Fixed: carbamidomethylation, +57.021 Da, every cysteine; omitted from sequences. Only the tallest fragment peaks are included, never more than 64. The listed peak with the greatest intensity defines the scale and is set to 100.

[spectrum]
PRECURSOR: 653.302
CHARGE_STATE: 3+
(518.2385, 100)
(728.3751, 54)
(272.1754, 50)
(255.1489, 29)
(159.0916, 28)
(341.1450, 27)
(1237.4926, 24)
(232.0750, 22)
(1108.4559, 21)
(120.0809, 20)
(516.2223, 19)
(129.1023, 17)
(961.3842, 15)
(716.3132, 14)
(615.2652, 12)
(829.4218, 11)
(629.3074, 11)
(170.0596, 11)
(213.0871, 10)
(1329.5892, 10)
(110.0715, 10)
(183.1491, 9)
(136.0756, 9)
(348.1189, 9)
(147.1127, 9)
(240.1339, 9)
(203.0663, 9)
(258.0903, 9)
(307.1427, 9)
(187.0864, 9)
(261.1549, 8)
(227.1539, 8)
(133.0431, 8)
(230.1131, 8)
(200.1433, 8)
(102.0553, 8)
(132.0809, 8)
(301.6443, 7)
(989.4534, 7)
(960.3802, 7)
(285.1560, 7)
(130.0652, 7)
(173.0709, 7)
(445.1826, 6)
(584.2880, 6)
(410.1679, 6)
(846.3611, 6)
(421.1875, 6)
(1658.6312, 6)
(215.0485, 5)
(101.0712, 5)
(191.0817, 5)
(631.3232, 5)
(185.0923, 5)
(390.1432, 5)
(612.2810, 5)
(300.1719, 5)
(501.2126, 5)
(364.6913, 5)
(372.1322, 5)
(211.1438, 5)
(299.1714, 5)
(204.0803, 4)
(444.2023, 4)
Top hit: ACVNALPDQCTPLPCNK, weak; or ACVNAIPDQCTPLPCNK, weak
Fragment ions (top candidate):
mz,ion
147.1127,y1
261.1549,y2
421.1875,y3
518.2385,y4
631.3232,y5
728.3751,y6
364.6913,y6(2+)
829.4218,y7
989.4534,y8
1329.5892,y11
232.0750,b2
445.1826,b4
516.2223,b5
629.3074,b6
129.1023,y1-H2O
501.2126,y4-NH3
612.2810,b6-NH3
204.0803,a2
285.1560,VNA internal
299.1714,NAL internal
341.1450,PDQ internal
372.1322,PCN internal
390.1432,QCT internal
101.0712,Imm-Q
133.0431,Imm-C(cam)

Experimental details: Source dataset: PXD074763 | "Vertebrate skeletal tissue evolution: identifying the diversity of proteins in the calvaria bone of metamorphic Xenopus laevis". The biological material was derived from Xenopus laevis. Enzyme: trypsin. The instrument in this experiment was Q Exactive HF-X. Charge deconvolution was applied to those fragments whose charge was readable.